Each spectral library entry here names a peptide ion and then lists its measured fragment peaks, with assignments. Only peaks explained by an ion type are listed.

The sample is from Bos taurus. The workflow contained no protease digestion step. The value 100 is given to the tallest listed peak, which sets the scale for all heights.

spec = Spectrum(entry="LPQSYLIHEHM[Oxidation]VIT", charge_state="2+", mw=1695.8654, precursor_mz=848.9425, peak_list=[(101.07,2,"imm. Q"),(183.15,3,"a2"),(211.14,3,"b2"),(226.12,3,"int PQ"),(313.15,2,"int PQS"),(321.19,1,"b3-H2O"),(339.20,2,"b3"),(426.23,2,"b4"),(561.30,2,"a5"),(571.29,2,"b5-H2O"),(589.30,4,"b5"),(616.31,3,"y5"),(674.39,1,"a6"),(702.38,7,"b6"),(735.36,2,"y12-NH3^2"),(745.35,1,"y6"),(815.46,5,"b7"),(818.41,1,"y7-CH4SO"),(882.41,10,"y7"),(952.52,4,"b8"),(995.49,5,"y8"),(1044.58,2,"y9-CH4SO"),(1081.56,4,"b9"),(1108.58,7,"y9"),(1190.62,5,"a10"),(1218.63,13,"b10"),(1271.64,4,"y10"),(1294.67,1,"y11-CH4SO"),(1301.66,7,"b11-CH4SO"),(1347.65,2,"b11-H2O"),(1358.68,9,"y11"),(1365.65,52,"b11"),(1400.73,13,"b12-CH4SO"),(1436.73,24,"a12"),(1446.71,4,"b12-H2O"),(1464.73,100,"b12"),(1469.71,3,"y12-NH3"),(1486.73,5,"y12"),(1513.81,13,"b13-CH4SO"),(1519.78,8,"y13-CH4SO"),(1549.82,19,"a13"),(1565.78,3,"y13-H2O"),(1577.81,57,"b13"),(1583.79,28,"y13"),(1696.87,100,"parent")])
Match confidence: 99%

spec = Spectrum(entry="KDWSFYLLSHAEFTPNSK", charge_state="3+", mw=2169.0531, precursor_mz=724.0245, peak_list=[(102.05,1,"imm. E"),(110.07,10,"imm. H"),(120.08,9,"imm. F"),(129.10,15,"y1-H2O"),(136.08,7,"imm. Y"),(147.11,2,"y1"),(159.09,1,"imm. W"),(212.10,2,"int PN"),(226.12,2,"b2-H2O"),(227.10,1,"b2-NH3"),(234.14,2,"y2"),(244.13,3,"b2"),(259.12,1,"b4^2"),(445.24,9,"y4"),(546.29,2,"y5"),(639.32,1,"b10^2"),(672.35,1,"y12^2"),(693.35,2,"y6"),(822.40,5,"y7"),(893.43,14,"y8"),(940.45,4,"b7"),(955.45,2,"y16-NH3^2"),(1030.49,10,"y9"),(1053.54,3,"b8"),(1117.52,11,"y10"),(1122.55,2,"b9-H2O"),(1140.57,4,"b9"),(1230.61,4,"y11"),(1259.62,3,"b10-H2O"),(1343.69,1,"y12"),(1348.66,3,"b11"),(1477.71,3,"b12"),(1506.75,4,"y13"),(1624.78,2,"b13"),(1707.82,4,"b14-H2O"),(1725.83,4,"b14"),(1740.85,8,"y15"),(1926.92,16,"y16"),(2041.95,24,"y17"),(2170.05,100,"parent")])
Match confidence: 99%

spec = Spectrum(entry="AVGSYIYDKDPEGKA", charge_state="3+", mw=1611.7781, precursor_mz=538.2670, peak_list=[(136.08,21,"imm. Y"),(143.12,48,"a2"),(171.11,17,"b2"),(186.12,8,"int GK"),(200.14,2,"a3"),(201.12,6,"y2-NH3"),(218.15,3,"y2"),(275.17,7,"y3"),(290.11,17,"int GSY-H2O"),(308.12,11,"int GSY"),(412.22,4,"int PEGK"),(421.21,7,"y8-H2O^2"),(501.26,32,"y5"),(511.74,5,"y9^2"),(616.29,3,"y6"),(744.38,5,"y7"),(859.41,15,"y8"),(1004.47,2,"y9-H2O"),(1022.47,46,"y9"),(1135.56,16,"y10"),(1298.62,6,"y11"),(1424.67,9,"y13-H2O"),(1442.67,100,"y13")])
Match confidence: 99%